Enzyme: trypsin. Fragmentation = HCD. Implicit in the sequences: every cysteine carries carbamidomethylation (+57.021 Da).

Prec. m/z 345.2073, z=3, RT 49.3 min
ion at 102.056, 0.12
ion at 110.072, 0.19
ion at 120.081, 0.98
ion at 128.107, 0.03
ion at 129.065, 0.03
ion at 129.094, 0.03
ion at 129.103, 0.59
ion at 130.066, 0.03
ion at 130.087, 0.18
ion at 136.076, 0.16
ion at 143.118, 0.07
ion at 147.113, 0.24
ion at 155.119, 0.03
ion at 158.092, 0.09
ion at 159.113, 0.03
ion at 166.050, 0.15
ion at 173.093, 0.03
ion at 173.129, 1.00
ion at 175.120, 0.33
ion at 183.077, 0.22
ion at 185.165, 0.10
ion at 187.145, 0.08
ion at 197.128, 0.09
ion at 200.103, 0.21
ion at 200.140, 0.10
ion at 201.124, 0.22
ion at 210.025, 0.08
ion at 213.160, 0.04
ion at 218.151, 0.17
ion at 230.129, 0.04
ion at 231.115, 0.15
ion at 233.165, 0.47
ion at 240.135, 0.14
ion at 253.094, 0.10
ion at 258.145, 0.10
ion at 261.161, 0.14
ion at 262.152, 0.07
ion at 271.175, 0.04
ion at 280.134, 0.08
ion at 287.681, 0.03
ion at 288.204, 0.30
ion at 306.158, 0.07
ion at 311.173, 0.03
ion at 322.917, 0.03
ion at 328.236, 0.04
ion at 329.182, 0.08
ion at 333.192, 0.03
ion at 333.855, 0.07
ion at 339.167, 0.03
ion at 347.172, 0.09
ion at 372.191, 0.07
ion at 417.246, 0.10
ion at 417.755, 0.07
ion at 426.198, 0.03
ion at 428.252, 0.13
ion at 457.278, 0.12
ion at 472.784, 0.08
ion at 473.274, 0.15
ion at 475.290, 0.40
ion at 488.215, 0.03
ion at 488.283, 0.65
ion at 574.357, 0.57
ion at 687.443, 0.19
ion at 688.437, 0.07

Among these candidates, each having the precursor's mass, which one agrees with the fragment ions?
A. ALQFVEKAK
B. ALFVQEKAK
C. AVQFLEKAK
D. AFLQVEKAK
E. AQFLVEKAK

The answer is AQFLVEKAK, option E. The matched b and y ions number 5 for A, 3 for B, 3 for C, 5 for D and 9 for E.

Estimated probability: 0.99
Fragment annotation: 120.081 [F immonium]; 129.103 [y1-18]; 574.357 [y5]; 475.290 [y4]; 147.113 [y1]; 201.124 [y2-17]; 183.077 [b2-17]; 200.103 [b2]; 687.443 [y6]; 130.087 [y1-17]; 218.151 [y2]; 473.274 [y8-17^2]; 428.252 [int(VEKA)]; 102.056 [E immonium]; 457.278 [y4-18]; 200.140 [y2-18]; 347.172 [b3]; 329.182 [int(EKA)]; 472.784 [y8-18^2]; 417.755 [y7^2]; 328.236 [y3-18]; 311.173 [int(EKA-18)]; 287.681 [y5^2]